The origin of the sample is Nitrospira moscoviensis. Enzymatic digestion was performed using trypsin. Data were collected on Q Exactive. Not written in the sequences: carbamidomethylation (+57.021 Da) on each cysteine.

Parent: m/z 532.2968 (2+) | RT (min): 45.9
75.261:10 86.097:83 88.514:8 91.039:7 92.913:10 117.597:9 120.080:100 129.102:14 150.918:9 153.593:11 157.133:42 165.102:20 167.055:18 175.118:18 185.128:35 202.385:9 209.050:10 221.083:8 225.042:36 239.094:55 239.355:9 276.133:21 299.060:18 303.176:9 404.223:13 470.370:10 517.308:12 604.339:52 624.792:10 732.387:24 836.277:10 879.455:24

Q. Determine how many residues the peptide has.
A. 9 residues in total.

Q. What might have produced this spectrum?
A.
  LAFQSLTQR	99%

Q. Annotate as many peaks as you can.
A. 120.08 F immonium, 86.10 L/I immonium, 604.34 y5+, 157.13 a2+, 185.13 b2+, 732.39 y6+, 879.46 y7+, 276.13 internal FQ, 175.12 y1+, 404.22 y3+, 517.31 y4+, 303.18 y2+

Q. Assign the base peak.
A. Peak at m/z 120.080, assigned F immonium: the immonium ion of phenylalanine.

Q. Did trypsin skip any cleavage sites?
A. The peptide contains none.